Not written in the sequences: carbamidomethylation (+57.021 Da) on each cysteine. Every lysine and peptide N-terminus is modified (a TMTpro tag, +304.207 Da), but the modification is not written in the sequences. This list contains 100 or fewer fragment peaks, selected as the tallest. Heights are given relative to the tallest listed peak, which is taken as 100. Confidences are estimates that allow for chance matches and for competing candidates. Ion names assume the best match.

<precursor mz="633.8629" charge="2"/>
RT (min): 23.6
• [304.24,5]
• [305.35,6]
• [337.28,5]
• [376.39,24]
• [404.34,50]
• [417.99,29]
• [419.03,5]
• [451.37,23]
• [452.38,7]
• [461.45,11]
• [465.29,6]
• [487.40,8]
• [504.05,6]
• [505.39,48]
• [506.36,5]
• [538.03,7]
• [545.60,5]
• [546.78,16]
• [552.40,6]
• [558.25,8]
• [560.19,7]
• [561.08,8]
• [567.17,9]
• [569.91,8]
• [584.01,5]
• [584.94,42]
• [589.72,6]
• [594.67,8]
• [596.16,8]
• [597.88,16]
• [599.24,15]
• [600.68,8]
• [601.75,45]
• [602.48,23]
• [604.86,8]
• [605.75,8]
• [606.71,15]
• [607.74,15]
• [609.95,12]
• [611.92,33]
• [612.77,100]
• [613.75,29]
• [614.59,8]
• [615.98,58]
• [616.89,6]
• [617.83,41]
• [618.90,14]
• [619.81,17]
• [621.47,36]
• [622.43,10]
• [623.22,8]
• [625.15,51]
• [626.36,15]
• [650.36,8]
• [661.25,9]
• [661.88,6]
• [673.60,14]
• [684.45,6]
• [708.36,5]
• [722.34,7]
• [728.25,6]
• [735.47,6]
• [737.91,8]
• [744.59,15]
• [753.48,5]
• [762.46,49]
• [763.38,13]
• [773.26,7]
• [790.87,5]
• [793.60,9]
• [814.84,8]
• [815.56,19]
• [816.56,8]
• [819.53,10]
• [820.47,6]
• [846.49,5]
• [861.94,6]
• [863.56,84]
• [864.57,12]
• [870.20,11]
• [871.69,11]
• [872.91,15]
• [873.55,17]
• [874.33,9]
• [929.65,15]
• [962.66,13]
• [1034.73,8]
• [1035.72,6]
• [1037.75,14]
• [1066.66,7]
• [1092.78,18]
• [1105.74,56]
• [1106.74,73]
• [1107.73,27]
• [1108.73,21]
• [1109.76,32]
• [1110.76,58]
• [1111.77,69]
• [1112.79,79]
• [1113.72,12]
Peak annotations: y7 (762.46), y8 +T (863.56), b1 +V (404.34), b2 +T (505.39), b3 +P (602.48), b4 +A (673.60), b5 +A (744.59), b6 +A (815.56), b7 +N (929.65), b8 +Y (1092.78), y8-NH3 (846.49), b2-H2O (487.40), a1 (376.39), p-H2O++ (625.15), y7 isotope (763.38), b6 isotope (816.56), y8 isotope (864.57)
Best hit: VTPAAANYR - secure
Modifications: only the fixed ones
Elemental formula: C50[13C]7H92N14[15N]2O16
Calculated monoisotopic mass: 1265.7053 Da
Precursor mass error: +4.7 ppm
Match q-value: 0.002
Protein: TRAF-type zinc finger domain-containing protein 1 (TRAFD1, O14545)
Residues: 551-559
Species: Homo sapiens
Measured neutral mass: 1265.711 Da
Stretches of unproven order: none

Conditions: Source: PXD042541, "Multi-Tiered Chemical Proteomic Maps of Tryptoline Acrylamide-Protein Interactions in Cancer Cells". Material from Homo sapiens was analysed. The protease used was trypsin. For these spectra the fragmentation method was CID. Fragment masses are of low resolution, good to about 0.5 m/z.